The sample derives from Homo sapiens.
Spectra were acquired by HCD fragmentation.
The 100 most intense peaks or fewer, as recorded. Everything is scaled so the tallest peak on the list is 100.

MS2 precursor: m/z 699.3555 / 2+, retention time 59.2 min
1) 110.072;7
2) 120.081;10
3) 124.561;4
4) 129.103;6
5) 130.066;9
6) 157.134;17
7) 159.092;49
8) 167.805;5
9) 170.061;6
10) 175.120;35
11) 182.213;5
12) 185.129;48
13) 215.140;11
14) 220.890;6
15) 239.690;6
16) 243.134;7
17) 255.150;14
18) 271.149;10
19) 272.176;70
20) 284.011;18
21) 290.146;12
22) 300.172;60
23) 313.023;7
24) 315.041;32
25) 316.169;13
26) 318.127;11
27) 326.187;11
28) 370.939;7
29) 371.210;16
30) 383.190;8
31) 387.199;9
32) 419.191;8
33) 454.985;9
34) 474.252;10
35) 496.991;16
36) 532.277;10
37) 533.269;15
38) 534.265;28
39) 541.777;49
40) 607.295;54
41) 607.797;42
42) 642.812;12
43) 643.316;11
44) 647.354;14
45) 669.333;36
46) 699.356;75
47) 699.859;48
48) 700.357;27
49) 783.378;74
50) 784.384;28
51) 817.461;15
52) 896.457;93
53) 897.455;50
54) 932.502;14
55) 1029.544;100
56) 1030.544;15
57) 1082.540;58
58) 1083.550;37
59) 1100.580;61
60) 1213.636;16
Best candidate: LAMWLNHLEDR - 99%
Modified residues: none | Chemical formula: C62H96N18O17S | Precursor mass error: +3.1 ppm | Share of listed intensity explained: 68% | Protein match: Protein Smaug homolog 1 (SAMD4A, Q9UPU9) | Protein positions: 143-153 | Protein's organism: Homo sapiens | Measured neutral mass: 1396.696 Da | Order not fixed by the main ion series: none
Peak annotations: 110.07 = imm H, 157.13 = a2, 159.09 = imm W, 175.12 = y1, 185.13 = b2, 215.14 = internal LE-CO, 243.13 = internal LE, 272.18 = internal WL-CO, 290.15 = y2, 300.17 = internal WL, 316.17 = b3, 318.13 = internal MW, 383.19 = y6-H2O^2+, 419.19 = y3, 532.28 = y4, 541.78 = y8^2+, 607.30 = y9^2+, 607.80 = y9^2+ M+1, 642.81 = y10^2+, 643.32 = y10^2+ M+1, 669.33 = y5, 699.36 = p^2+, 699.86 = p^2+ M+1, 700.36 = p^2+ M+2, 783.38 = y6, 784.38 = y6 M+1, 896.46 = y7, 897.46 = y7 M+1, 1082.54 = y8, 1083.55 = y8 M+1